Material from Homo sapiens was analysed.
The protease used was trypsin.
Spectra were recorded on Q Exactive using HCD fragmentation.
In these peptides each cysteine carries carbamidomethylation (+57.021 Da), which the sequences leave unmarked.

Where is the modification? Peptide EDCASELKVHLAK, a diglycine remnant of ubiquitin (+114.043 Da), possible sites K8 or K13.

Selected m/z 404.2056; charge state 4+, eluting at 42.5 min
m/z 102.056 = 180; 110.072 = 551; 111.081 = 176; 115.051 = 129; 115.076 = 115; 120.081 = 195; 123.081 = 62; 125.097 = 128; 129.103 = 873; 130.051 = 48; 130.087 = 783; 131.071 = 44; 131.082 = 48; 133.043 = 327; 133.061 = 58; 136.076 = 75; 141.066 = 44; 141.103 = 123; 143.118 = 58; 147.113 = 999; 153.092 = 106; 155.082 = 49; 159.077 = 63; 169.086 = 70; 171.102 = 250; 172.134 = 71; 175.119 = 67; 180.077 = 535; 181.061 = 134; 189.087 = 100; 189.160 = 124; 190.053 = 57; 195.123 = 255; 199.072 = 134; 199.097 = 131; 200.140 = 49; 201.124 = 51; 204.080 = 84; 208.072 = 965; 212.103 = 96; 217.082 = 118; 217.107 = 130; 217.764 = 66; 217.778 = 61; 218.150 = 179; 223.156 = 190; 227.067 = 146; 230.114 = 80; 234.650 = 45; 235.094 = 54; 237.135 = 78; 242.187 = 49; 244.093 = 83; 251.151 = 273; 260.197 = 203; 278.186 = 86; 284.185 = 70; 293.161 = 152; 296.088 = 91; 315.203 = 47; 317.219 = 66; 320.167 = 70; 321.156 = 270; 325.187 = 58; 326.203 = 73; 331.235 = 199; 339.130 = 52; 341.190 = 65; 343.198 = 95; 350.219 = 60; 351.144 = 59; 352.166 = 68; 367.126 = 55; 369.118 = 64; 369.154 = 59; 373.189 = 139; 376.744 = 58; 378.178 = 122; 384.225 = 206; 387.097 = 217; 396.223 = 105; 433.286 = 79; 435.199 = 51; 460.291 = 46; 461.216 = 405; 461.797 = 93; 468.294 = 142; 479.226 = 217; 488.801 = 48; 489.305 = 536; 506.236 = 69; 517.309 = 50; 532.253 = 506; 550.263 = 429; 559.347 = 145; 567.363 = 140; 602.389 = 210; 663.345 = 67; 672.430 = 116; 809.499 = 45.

Checked against y1 at 147.113, y2 at 218.150 and y3 at 331.235: K8 fits, no fit for K13. The modified site is K8, giving EDCASELK(+114.04)VHLAK.

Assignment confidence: high, 99%
Assigned peaks: 147.113 = y1; 218.150 = y2; 331.235 = y3; 468.294 = y4; 234.650 = y4^2; 567.363 = y5; 284.185 = y5^2; 809.499 = y6; 461.797 = y7^2; 129.103 = y1-H2O; 130.087 = y1-NH3; 200.140 = y2-H2O; 201.124 = y2-NH3; 517.309 = y8-H2O^2; 227.067 = b2-H2O; 387.097 = b3-H2O; 102.056 = a1; 217.082 = a2; 350.219 = internal VHL; 110.072 = imm. H; 133.043 = imm. C(cam)